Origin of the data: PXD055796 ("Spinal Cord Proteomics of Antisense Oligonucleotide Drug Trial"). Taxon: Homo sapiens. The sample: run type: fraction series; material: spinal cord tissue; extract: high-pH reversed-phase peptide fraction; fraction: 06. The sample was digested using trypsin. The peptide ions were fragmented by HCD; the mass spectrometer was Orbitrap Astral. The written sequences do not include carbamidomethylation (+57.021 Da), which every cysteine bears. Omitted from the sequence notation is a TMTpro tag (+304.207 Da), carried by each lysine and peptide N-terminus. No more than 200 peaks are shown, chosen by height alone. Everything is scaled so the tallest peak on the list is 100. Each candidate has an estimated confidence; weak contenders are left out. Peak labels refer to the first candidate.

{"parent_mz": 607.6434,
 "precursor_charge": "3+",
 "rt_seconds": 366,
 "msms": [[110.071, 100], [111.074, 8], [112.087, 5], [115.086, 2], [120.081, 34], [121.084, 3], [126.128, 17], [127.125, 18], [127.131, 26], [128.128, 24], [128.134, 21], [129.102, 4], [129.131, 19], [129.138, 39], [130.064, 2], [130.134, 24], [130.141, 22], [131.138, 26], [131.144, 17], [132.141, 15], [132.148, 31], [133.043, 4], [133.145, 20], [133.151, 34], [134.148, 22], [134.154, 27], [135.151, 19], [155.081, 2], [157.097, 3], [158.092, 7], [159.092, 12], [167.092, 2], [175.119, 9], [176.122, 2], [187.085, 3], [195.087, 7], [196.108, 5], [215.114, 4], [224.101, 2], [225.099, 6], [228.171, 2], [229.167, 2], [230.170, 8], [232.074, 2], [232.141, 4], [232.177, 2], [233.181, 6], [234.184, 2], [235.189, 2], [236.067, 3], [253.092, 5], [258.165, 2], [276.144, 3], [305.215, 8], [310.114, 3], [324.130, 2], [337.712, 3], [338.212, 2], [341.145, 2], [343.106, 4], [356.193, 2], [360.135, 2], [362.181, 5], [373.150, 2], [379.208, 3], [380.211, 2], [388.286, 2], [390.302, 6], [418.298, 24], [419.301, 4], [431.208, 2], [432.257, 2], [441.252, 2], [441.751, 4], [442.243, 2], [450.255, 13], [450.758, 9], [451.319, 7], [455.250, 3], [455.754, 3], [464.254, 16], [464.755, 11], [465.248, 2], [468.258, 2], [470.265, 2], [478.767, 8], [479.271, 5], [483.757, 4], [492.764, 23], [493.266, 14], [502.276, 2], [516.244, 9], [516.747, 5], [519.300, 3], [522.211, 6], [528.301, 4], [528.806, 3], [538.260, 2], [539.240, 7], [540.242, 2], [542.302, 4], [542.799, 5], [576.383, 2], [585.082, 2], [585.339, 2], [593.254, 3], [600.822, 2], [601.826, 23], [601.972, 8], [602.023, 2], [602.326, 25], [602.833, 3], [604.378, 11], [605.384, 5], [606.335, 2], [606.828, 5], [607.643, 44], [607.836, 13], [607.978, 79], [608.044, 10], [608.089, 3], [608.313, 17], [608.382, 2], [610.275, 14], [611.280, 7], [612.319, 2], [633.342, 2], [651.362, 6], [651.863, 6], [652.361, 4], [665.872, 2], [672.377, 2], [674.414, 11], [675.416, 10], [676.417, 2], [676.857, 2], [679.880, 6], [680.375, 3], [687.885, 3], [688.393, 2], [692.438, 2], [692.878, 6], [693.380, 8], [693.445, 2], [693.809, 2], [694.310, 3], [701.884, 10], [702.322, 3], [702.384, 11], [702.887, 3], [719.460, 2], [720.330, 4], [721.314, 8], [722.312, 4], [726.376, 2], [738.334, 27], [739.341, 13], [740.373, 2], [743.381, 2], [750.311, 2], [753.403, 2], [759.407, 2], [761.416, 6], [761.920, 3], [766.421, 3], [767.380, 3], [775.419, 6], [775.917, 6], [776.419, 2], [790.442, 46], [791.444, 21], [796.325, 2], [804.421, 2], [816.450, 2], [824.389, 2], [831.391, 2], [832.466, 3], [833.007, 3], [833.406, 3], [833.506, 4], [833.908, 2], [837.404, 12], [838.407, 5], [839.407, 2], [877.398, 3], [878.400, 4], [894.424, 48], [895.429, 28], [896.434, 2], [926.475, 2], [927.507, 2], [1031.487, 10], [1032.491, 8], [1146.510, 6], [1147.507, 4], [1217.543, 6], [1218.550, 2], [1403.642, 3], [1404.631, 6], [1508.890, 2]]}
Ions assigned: y1 +R 175.119 | y2 +G 232.141 | y3 +F 379.208 | y4 +C 539.240 | y5 +A 610.275 | y6 +Q 738.334 | y7 +V 837.404 | y8 +G 894.424 | y9 +H 1031.487 | y9^2 516.244 | y10 +D 1146.510 | y11 +A 1217.543 | y12^2 +W 702.322 | b1 +L 418.298 | b2 +W 604.378 | b4 +AD 790.442 | b5 +H 927.507 | b5^2 464.254 | b6^2 +G 492.764 | b7^2 +V 542.302 | y1-17 158.092 | y2-17 215.114 | y3-17 362.181 | y4-17 522.211 | y5-17 593.254 | y6-17 721.314 | y8-17 877.398 | y12-17^2 693.809 | b5-18^2 455.250 | b6-18^2 483.757 | a1 390.302 | a2 576.383 | prec-17^3 601.972 | prec^3 607.643 | int GV-28 129.102 | int GV 157.097 | int HG-28 167.092 | int HG 195.087 | int DH-28 225.099 | int AC 232.074 | int DH 253.092 | int DHG 310.114 | int ADH 324.130 | int GVQA 356.193 | int QAC 360.135 | int WAD 373.150 | H immonium 110.071 | R-17 immonium 112.087 | F immonium 120.081 | C(cam) immonium 133.043 | W immonium 159.092 | cleaved tag 305.215 | reporter 126.128 | reporter 127.125 | reporter 127.131 | reporter 128.128 | reporter 128.134 | reporter 129.131 | reporter 129.138 | reporter 130.134 | reporter 130.141 | reporter 131.138 | reporter 131.144 | reporter 132.141 | reporter 132.148 | reporter 133.145 | reporter 133.151 | reporter 134.148 | reporter 134.154 | reporter 135.151 | H immonium M+1 111.074 | F immonium M+1 121.084 | y1 M+1 176.122 | y3 M+1 380.211 | b1 M+1 419.301 | b5-18^2 M+1 455.754 | b5^2 M+1 464.755 | b6^2 M+1 493.266 | y9^2 M+1 516.747 | y4 M+1 540.242 | b7^2 M+1 542.799 | b2 M+1 605.384 | prec^3 M+1 607.978 | prec^3 M+2 608.313 | y5 M+1 611.280 | y12-17^2 M+1 694.310 | y6-17 M+1 722.312 | y6 M+1 739.341 | b4 M+1 791.444 | y7 M+1 838.407 | y7 M+2 839.407 | y8-17 M+1 878.400 | y8 M+1 895.429 | y8 M+2 896.434 | y9 M+1 1032.491 | y10 M+1 1147.507 | y11 M+1 1218.550
Candidate sequences:
1) LWADHGVQACFGR (confident, 99%)
Molecular formula: C75[13C]7H122N22[15N]2O21S | Theoretical neutral mass: 1819.9113 Da | Precursor mass error: -1.6 ppm | Intensity explained: 75% | Bonds covered: 12 of 12 | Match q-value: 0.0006 | Organism: Homo sapiens | Precursor neutral mass: 1819.908 Da | Order not shown by the fragments: none